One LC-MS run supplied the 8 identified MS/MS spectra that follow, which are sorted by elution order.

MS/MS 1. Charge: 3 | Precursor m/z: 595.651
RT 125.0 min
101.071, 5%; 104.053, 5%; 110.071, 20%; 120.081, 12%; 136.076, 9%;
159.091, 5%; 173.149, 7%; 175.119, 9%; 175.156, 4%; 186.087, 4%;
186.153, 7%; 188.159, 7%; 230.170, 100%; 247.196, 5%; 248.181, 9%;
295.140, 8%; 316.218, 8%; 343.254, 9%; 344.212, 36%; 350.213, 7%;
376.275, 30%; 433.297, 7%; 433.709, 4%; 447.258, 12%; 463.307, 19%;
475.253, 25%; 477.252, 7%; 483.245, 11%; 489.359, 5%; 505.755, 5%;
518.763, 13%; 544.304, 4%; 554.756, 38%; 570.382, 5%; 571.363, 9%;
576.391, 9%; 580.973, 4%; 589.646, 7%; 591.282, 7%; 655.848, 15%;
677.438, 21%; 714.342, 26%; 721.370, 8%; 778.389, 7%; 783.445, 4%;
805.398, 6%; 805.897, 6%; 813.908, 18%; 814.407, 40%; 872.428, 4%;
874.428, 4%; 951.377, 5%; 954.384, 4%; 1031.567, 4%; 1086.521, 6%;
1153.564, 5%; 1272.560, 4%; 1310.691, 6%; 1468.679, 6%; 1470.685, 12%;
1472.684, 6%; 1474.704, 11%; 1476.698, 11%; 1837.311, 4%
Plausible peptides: {"[+229.1629]-NMPWNVDTLSK[+229.1629] with a sodium ion in place of a proton (+21.982 Da) (unlocalised)": "strong, 90%"}
Peak annotations: imm(M) 104.053; imm(W) 159.091; tag ion 230.170; a1 316.218; b1 344.212; y1 376.275; a2 447.258; y2 463.307; b2 475.253; y3 576.391; prec-H2O^3 589.646; y9^2 655.848; y4 677.438; y10^2 721.370; b5 872.428; y9 1310.691

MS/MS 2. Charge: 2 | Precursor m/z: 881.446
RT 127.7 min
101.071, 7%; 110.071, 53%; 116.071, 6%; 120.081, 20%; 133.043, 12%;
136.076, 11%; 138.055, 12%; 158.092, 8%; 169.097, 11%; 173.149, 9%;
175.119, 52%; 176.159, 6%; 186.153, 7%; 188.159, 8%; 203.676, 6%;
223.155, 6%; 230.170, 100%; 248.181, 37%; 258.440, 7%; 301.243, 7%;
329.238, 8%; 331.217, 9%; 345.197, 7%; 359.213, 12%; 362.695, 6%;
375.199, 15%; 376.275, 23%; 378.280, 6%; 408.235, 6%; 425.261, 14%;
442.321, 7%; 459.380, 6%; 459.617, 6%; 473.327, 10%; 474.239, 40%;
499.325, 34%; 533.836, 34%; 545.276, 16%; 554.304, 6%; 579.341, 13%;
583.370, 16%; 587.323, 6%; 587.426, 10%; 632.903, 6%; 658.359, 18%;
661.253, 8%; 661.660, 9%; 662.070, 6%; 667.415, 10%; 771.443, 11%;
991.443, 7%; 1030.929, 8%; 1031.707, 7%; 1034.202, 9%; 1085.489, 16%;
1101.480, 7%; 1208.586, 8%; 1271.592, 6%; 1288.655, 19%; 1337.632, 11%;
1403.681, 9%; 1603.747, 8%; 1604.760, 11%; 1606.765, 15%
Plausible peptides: {"[+229.1629]-EDALIC[+57.0215]FEEHIR at M+1": "very strong, 99%"}
Peak annotations: imm(H) 110.071; imm(F) 120.081; imm(C(cam)) 133.043; y1-NH3 158.092; y1 175.119; tag ion 230.170; a1 331.217; b1 359.213; y3-NH3 408.235; y3 425.261; b2 474.239; b3 545.276; y4 554.304; b4 658.359; b5 771.443

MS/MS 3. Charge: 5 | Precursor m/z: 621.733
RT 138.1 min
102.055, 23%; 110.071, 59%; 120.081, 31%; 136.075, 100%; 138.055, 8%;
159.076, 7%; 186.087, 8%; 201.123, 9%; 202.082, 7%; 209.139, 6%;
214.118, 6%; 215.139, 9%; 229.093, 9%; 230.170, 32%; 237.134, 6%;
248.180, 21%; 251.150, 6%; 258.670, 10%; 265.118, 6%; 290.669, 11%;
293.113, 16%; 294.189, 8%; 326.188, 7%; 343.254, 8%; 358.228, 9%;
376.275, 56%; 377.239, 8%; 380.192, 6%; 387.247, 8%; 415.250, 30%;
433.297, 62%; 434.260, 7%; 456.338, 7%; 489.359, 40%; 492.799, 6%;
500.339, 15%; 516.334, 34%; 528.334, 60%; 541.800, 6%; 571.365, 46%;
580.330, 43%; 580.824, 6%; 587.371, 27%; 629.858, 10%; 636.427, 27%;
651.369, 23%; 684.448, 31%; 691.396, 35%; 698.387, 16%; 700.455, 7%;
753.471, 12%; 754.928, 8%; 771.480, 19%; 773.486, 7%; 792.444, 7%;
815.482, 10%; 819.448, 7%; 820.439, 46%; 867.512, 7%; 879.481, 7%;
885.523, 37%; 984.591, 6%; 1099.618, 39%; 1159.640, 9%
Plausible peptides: {"[+229.1629]-QGLYELSANNFELHVSQGNHFIK[+229.1629] at M+1": "strong, 95%"}
Peak annotations: imm(E) 102.055; imm(H) 110.071; imm(F) 120.081; imm(Y) 136.075; SA internal 159.076; AN internal 186.087; LS internal 201.123; HV-CO internal 209.139; NN internal 229.093; tag ion 230.170; HV internal 237.134; LH internal 251.150; YE-CO internal 265.118; YE internal 293.113; b1 358.228; y1 376.275; ELH internal 380.192; y4^2 387.247; b2 415.250; y2 489.359; a3 500.339; b3 528.334; y9^2 629.858; y3 636.427; b4 691.396; y10^2 698.387; y11^2 754.928; y4 773.486; a5 792.444; y12^2 819.448; b5 820.439; y8 1159.640

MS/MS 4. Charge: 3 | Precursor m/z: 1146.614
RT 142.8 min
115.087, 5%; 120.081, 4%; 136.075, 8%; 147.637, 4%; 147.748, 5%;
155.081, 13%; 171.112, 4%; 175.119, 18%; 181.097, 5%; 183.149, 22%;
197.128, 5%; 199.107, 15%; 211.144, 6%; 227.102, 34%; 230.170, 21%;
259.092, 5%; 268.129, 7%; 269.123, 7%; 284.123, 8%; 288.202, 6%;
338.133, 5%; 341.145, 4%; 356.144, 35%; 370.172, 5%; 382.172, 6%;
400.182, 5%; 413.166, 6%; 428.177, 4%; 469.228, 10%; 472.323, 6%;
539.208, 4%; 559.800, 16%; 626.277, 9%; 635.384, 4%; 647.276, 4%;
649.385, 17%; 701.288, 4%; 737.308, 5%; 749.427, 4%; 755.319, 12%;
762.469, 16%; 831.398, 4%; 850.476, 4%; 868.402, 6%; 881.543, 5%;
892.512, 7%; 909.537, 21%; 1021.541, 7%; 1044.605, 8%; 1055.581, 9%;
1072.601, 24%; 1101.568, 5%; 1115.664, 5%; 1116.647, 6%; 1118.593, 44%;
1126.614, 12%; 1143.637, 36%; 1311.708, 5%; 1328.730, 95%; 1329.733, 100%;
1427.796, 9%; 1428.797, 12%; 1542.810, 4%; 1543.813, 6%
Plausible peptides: {"QYK[+229.1629]LFYAPTSGGPEELVPIPGNTNYAILR": "very strong, 99%"}
Peak annotations: imm(F) 120.081; imm(Y) 136.075; GP internal 155.081; PT-CO internal 171.112; y1 175.119; PT-H2O internal 181.097; PI-CO internal 183.149; VP internal 197.128; PT internal 199.107; PI internal 211.144; PE internal 227.102; tag ion 230.170; EE internal 259.092; PGN internal 269.123; GPE internal 284.123; y2 288.202; PEE-H2O internal 338.133; GGPE internal 341.145; PEE internal 356.144; PGNT internal 370.172; PTSGG internal 400.182; GPEE internal 413.166; PEEL internal 469.228; y4 472.323; y10^2 559.800; y5 635.384; PGNTNY internal 647.276; b3 649.385; y6 749.427; b4 762.469; y7 850.476; a5 881.543; b5-NH3 892.512; b5 909.537; y9 1021.541; a6 1044.605; b6-NH3 1055.581; b6 1072.601; y10-NH3 1101.568; y10 1118.593; b7-NH3 1126.614; b7 1143.637; y12-NH3 1311.708; y12 1328.730; y12 13C 1329.733; y13 1427.796; y13 13C 1428.797; b12 1542.810; b12 13C 1543.813

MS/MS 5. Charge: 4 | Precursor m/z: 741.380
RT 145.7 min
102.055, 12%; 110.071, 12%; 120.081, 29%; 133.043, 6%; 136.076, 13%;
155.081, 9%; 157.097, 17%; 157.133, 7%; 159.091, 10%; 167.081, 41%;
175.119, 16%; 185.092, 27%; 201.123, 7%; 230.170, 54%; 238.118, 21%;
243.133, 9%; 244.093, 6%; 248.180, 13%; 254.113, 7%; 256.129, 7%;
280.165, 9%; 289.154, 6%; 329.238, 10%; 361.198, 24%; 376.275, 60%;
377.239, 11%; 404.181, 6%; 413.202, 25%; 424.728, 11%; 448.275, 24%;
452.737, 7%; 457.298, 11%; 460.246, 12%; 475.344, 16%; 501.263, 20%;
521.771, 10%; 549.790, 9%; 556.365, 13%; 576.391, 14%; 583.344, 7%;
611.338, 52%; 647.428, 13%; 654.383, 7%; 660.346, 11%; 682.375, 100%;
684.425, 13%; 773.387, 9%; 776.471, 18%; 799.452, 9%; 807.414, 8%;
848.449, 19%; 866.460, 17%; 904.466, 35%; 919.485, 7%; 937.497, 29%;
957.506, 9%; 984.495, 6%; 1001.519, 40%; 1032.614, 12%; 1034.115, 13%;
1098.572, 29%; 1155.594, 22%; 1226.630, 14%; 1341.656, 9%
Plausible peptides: {"[+229.1629]-FAYAPSALEGSPSLDAGPPPFGLEWR at M+1": "very strong, 99%"}
Peak annotations: imm(E) 102.055; imm(F) 120.081; imm(Y) 136.076; GP internal 155.081; PS-CO internal 157.097; imm(W) 159.091; PS-H2O internal 167.081; y1 175.119; PS internal 185.092; SL internal 201.123; tag ion 230.170; APS-H2O internal 238.118; LE internal 243.133; DAG internal 244.093; APS internal 256.129; y2 361.198; b1 377.239; PSLD internal 413.202; b2 448.275; y7^2 452.737; y8^2 501.263; y9^2 549.790; a3 583.344; b3 611.338; a4 654.383; y5 660.346; b4 682.375; y6 807.414; b6-H2O 848.449; b6 866.460; y7 904.466; b7-H2O 919.485; b7 937.497; y8-NH3 984.495; y8 1001.519; y9 1098.572; y10 1155.594; y11 1226.630; y12 1341.656

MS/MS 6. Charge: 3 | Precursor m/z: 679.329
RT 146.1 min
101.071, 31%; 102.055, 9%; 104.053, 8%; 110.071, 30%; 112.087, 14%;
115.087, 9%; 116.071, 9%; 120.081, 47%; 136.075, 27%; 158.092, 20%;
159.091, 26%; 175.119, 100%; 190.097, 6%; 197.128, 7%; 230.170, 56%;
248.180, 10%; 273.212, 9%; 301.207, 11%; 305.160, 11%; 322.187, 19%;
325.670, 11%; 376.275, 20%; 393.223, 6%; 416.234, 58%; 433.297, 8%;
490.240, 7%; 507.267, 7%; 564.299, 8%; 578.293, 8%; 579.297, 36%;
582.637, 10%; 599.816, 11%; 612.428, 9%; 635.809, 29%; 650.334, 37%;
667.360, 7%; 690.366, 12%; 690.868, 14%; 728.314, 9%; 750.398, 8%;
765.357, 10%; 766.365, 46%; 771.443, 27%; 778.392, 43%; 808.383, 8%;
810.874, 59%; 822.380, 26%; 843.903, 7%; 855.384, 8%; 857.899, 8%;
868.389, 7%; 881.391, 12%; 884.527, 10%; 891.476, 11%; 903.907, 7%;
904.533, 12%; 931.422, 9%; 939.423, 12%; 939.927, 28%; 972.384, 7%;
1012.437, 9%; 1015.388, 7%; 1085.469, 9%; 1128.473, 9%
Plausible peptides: {"[+229.1629]-ADYAQLLEDMQNAFR plus a sodium ion in place of a proton (+21.982 Da), site not determined": "strong, 90%"}
Peak annotations: imm(Q) 101.071; imm(M) 104.053; imm(R-NH3) 112.087; imm(F) 120.081; imm(Y) 136.075; y1-NH3 158.092; y1 175.119; tag ion 230.170; a1 273.212; b1 301.207; y2-NH3 305.160; y2 322.187; y3 393.223; b2 416.234; y4-NH3 490.240; y4 507.267; b3 579.297; b4 650.334; a5 750.398; y6 766.365; b5 778.392; y13^2 810.874; y14^2 868.389; y7 881.391; b6 891.476; y8-NH3 1015.388; y9-NH3 1128.473

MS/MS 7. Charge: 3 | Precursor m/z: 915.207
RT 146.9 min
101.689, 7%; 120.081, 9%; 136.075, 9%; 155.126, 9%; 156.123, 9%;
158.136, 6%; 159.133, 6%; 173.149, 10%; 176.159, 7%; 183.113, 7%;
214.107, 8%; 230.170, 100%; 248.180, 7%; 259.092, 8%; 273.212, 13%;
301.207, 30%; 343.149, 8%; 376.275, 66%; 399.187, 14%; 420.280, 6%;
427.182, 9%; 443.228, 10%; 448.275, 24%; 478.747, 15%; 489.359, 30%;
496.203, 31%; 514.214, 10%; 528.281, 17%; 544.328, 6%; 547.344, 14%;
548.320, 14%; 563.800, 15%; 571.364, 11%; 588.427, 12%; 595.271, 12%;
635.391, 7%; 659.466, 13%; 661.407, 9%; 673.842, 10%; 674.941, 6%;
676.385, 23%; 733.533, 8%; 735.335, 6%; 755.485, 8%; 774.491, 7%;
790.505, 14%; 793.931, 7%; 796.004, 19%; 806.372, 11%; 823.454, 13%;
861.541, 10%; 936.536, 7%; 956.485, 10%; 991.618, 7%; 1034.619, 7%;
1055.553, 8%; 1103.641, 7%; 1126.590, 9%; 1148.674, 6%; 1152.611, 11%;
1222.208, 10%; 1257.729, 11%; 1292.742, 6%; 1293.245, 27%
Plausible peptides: {"[+229.1629]-AFVEFLTDEIK[+229.1629]EEK[+229.1629]K[+229.1629] at M+1": "very strong, 99%"}
Peak annotations: imm(F) 120.081; tag ion 230.170; a1 273.212; b1 301.207; y1 376.275; a2 420.280; b2 448.275; b3 547.344; y5^2 674.941; b4 676.385; y2 733.533; y7^2 796.004; b5 823.454; b6 936.536; y4 991.618; b8 1152.611

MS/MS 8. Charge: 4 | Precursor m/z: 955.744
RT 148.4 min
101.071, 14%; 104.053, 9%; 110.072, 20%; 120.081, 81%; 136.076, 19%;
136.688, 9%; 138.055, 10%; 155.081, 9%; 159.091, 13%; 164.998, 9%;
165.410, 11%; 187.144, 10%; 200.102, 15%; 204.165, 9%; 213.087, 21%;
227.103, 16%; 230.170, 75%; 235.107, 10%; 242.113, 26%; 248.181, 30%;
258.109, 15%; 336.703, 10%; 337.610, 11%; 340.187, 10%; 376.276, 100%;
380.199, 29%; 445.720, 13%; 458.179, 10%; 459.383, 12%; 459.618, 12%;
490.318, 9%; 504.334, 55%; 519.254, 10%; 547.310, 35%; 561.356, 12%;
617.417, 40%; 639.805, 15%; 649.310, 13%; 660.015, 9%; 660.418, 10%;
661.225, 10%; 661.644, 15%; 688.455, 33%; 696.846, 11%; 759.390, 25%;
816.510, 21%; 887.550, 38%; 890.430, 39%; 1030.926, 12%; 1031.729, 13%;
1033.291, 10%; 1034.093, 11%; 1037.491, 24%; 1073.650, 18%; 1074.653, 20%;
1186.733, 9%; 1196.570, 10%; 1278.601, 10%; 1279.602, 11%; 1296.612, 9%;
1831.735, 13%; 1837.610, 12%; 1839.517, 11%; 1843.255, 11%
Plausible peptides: {"[+229.1629]-LGM[+15.9949]PDMFSATLADFTSLSDQEQLSVAQALQK[+229.1629] at M+3": "strong, 90%"}
Peak annotations: imm(Q) 101.071; imm(M) 104.053; imm(F) 120.081; AQ internal 200.102; PD internal 213.087; tag ion 230.170; FS internal 235.107; QE internal 258.109; y1 376.276; y2 504.334; b3 547.310; y3 617.417; y4 688.455; b5 759.390; y5 816.510; y6 887.550; b6 890.430; b7 1037.491; y8 1073.650; y8 13C 1074.653; y9 1186.733; b10-H2O 1278.601; b10-H2O 13C 1279.602; b10 1296.612

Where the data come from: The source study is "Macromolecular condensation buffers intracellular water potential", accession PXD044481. In terms of species, the sample is from Mus musculus. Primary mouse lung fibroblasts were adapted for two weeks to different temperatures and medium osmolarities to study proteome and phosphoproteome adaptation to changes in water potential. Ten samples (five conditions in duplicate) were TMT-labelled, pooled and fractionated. Experimental condition: material: primary lung fibroblasts; tmt channels: control, hypoosmotic, hyperosmotic, low temperature, high temperature (duplicates) mixed in one run. Digestion: trypsin. Acquired on Q Exactive with HCD.